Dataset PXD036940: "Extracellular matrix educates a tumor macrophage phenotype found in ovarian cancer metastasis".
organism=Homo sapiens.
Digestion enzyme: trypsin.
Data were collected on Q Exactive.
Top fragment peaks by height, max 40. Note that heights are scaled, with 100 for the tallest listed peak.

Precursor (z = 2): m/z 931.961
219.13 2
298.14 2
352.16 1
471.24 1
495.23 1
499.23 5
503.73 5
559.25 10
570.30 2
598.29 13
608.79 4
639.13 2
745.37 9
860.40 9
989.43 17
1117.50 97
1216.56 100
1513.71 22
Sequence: FVDHVFDEQVIDSLTV (very strong)
Molecular formula: C85H127N19O28
Calculated monoisotopic mass: 1861.9098 Da
Cleavages seen: 8 of 15
Peak identities:
219.13 2 y(2)
298.14 2 unknown
352.16 1 int. VDH
471.24 1 unknown
495.23 1 b(8)^2
499.23 5 b(4)
503.73 5 unknown
559.25 10 b(9)^2
570.30 2 a(5)
598.29 13 b(5)
608.79 4 b(10)^2
639.13 2 unknown
745.37 9 b(6)
860.40 9 b(7)
989.43 17 b(8)
1117.50 97 b(9)
1216.56 100 b(10)
1513.71 22 b(13)-H2O